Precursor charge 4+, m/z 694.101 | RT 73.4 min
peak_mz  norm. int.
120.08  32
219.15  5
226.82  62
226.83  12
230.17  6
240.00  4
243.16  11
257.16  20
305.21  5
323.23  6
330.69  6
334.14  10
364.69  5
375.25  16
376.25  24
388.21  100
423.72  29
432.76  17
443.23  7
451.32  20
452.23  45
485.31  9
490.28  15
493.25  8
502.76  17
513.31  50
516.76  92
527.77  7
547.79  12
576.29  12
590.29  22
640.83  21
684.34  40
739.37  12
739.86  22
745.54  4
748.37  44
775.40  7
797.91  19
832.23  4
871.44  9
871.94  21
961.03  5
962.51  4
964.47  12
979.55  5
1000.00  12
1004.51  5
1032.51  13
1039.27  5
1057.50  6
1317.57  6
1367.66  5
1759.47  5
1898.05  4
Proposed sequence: (tmtpro)-AHFDAGEFVQSWDDDAARK(tmtpro)
Estimated confidence: 99%
Chemical formula: C111[13C]14H183N29[15N]4O38
Calculated monoisotopic mass: 2772.3753 Da
Explained intensity: 78%
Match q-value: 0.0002
Precursor neutral mass: 2772.375 Da
Ions assigned: {"451.32": "y1", "375.25": "y4²⁺", "432.76": "y5²⁺", "979.55": "y6", "490.28": "y6²⁺", "547.79": "y7²⁺", "640.83": "y8²⁺", "684.34": "y9²⁺", "748.37": "y10²⁺", "797.91": "y11²⁺", "871.44": "y12²⁺", "964.47": "y14²⁺", "1000.00": "y15²⁺", "1057.50": "y16²⁺", "376.25": "b1", "513.31": "b2", "257.16": "b2²⁺", "330.69": "b3²⁺", "775.40": "b4", "388.21": "b4²⁺", "423.72": "b5²⁺", "452.23": "b6²⁺", "1032.51": "b7", "516.76": "b7²⁺", "590.29": "b8²⁺", "962.51": "y6-NH3", "739.37": "y10-H2O²⁺", "739.86": "y10-NH3²⁺", "443.23": "b6-H2O²⁺", "485.31": "a2", "1004.51": "a7", "334.14": "int FDA", "120.08": "Imm-F", "305.21": "cleaved tag"}

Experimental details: Digestion: trypsin. Spectra from Orbitrap Fusion Lumos.